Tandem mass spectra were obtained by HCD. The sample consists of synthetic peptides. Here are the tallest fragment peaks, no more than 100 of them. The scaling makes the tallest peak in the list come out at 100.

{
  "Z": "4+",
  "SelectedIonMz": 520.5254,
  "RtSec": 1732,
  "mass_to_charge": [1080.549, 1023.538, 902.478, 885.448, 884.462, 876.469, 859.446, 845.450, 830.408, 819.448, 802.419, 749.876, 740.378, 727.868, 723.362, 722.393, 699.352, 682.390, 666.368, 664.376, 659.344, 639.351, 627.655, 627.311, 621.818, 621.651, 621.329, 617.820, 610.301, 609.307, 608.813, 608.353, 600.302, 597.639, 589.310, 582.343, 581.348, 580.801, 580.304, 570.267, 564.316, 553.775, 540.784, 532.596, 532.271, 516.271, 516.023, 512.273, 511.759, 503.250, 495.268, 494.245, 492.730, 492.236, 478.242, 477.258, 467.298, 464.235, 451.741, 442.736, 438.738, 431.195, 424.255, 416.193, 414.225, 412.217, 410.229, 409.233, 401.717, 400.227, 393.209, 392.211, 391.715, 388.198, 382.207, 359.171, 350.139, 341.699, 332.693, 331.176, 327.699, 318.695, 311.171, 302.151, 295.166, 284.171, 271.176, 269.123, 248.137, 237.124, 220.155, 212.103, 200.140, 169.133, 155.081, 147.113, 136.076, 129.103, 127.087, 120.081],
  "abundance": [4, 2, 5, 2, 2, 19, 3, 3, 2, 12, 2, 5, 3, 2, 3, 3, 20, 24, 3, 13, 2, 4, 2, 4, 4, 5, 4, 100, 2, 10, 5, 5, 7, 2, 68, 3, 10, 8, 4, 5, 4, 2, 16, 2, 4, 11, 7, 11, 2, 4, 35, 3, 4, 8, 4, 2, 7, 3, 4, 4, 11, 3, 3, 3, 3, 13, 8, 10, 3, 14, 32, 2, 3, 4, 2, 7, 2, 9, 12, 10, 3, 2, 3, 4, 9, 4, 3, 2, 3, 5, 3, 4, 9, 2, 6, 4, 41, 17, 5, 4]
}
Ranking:
* AKAPVNTYGPGFGPNLPNHK 0.99
Elemental formula: C95H143N27O26
Calculated mass: 2078.0698 Da
Matched intensity: 78%
Cleavages seen: 16 of 19
Observed mass: 2078.072 Da
Fragment annotation: 617.82 = y12^2, 589.31 = y11^2, 136.08 = immonium Y, 495.27 = y4, 393.21 = y11^3, 682.39 = b7, 699.35 = y13^2, 876.47 = y8, 129.10 = y1-H2O, 540.78 = y10^2, 664.38 = b7-H2O, 412.22 = y12^3, 819.45 = y7, 332.69 = b7-H2O^2, 516.27 = precursor-NH3^4, 438.74 = y8^2, 512.27 = y9^2, 609.31 = y12-NH3^2, 200.14 = b2, 341.70 = b7^2, 410.23 = y7^2, 580.80 = y11-NH3^2, 516.02 = precursor-H2O^4, 467.30 = b5, 359.17 = GPGF internal, 155.08 = GP internal, 749.88 = y14^2, 902.48 = b9, 608.35 = y5, 127.09 = b3-H2O^2, 570.27 = PGFGPN internal, 212.10 = PN internal, 621.82 = b13-H2O^2, 120.08 = immonium F, 564.32 = b6-NH3, 442.74 = b9-H2O^2, 302.15 = PGF internal, 147.11 = y1, 532.27 = y10-NH3^2, 451.74 = b9^2, 478.24 = y4-NH3, 284.17 = y2, 414.23 = b8-H2O^2, 311.17 = PVN internal, 401.72 = y7-NH3^2, 722.39 = y6, 859.45 = y8-NH3, 845.45 = b8, 271.18 = b3, 416.19 = FGPN internal, 248.14 = y4^2, 382.21 = APVN internal, 269.12 = GPN internal, 884.46 = b9-H2O, 477.26 = y4-H2O, 802.42 = y7-NH3, 1023.54 = y9, 885.45 = b9-NH3